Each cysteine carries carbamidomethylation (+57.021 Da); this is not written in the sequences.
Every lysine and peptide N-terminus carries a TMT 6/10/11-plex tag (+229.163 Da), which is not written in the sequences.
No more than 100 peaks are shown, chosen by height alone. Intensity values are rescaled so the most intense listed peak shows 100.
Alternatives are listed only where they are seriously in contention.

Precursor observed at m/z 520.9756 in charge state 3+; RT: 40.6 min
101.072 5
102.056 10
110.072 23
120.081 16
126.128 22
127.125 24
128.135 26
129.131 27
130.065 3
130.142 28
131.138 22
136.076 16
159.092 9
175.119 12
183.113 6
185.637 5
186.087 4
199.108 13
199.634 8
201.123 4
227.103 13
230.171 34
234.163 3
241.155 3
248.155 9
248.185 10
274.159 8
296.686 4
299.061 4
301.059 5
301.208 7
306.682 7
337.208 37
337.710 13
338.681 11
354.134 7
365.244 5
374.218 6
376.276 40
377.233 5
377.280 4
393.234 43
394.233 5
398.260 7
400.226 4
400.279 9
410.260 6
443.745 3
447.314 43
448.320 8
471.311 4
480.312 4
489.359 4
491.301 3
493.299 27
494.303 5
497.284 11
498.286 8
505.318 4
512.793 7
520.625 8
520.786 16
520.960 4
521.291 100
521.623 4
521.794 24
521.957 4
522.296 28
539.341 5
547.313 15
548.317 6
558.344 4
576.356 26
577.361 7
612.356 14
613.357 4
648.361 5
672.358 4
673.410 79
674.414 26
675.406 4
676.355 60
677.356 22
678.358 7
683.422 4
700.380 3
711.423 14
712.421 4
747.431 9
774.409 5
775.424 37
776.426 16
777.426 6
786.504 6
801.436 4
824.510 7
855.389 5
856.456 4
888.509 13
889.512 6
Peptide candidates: {"GLM(ox)EVLPEAK": "99%"}
Error: +3.3 ppm
Intensity explained: 55%
Organism: Rattus norvegicus
Observed mass: 1559.905 Da
Order not shown by the fragments: G1-L2
Identified fragments: 673.410 (y_4) | 676.355 (b_4) | 447.314 (y_2) | 376.276 (y_1) | 337.208 (y_4^2) | 775.424 (b_5) | 230.171 (intact tag) | 130.142 (reporter ion) | 129.131 (reporter ion) | 674.414 (y_4 isotope) | 576.356 (y_3) | 128.135 (reporter ion) | 127.125 (reporter ion) | 677.356 (b_4 isotope) | 131.138 (reporter ion) | 126.128 (reporter ion) | 776.426 (b_5 isotope) | 547.313 (b_3) | 711.423 (b_5-64) | 612.356 (b_4-64) | 337.710 (y_4^2 isotope) | 888.509 (b_6) | 102.056 (imm E) | 400.279 (b_2) | 747.431 (a_5) | 448.320 (y_2 isotope) | 678.358 (b_4 2nd isotope) | 577.361 (y_3 isotope) | 824.510 (b_6-64) | 548.317 (b_3 isotope) | 889.512 (b_6 isotope) | 777.426 (b_5 2nd isotope) | 648.361 (a_4) | 377.280 (y_1 isotope) | 613.357 (b_4-64 isotope) | 712.421 (b_5-64 isotope) | 558.344 (y_3-18)

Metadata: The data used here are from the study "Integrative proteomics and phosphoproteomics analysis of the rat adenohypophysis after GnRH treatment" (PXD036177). This one is from Rattus norvegicus. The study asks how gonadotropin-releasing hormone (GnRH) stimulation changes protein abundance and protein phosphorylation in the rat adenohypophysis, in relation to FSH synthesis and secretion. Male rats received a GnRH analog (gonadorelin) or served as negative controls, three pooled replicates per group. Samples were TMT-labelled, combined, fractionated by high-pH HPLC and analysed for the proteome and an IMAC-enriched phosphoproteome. Conditions of this sample: material: adenohypophysis; multiplexed conditions: negative control and GnRH (gonadorelin) treated. Peptides were generated by digestion with trypsin. Data were collected with HCD fragmentation on Q Exactive HF.